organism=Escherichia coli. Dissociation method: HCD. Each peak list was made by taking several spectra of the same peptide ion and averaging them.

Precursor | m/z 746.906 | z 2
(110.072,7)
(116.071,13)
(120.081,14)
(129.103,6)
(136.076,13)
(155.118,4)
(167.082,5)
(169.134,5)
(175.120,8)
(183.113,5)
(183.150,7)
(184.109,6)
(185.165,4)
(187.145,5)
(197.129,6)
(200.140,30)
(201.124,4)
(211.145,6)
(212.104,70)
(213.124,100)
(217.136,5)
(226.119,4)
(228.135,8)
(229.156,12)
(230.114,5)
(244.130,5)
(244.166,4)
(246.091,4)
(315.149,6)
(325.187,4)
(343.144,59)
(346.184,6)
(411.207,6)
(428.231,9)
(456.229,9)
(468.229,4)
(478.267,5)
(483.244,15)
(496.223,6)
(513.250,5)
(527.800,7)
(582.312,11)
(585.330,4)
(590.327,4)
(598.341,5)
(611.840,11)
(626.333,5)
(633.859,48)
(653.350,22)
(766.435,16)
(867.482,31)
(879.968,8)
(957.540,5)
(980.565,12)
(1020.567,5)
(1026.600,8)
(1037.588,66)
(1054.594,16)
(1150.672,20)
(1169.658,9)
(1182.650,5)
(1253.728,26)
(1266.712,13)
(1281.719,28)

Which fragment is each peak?
175.120 y1+
346.184 y3+
483.244 y4+
582.312 y5+
653.350 y6+
766.435 y7+
867.482 y8+
980.565 y9+
1037.588 y10+
1150.672 y11+
1281.719 y12+
212.104 b2+
343.144 b3+
456.229 b4+
513.250 b5+
626.333 b6+
1020.567 y10-NH3+
496.223 b5-NH3+
184.109 a2+
315.149 a3+
428.231 a4+
598.341 a6+
246.091 internal NM
110.072 immonium H

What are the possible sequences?
  PNMIGLTIAVHNGR [secure, 99%]

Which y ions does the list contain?
y1, y3, y4, y5, y6, y7, y8, y9, y10, y11 and y12.

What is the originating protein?
Small ribosomal subunit protein uS19 (rpsS, P0A7U3), residues 42 to 55.

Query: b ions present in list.
b2, b3, b4, b5 and b6.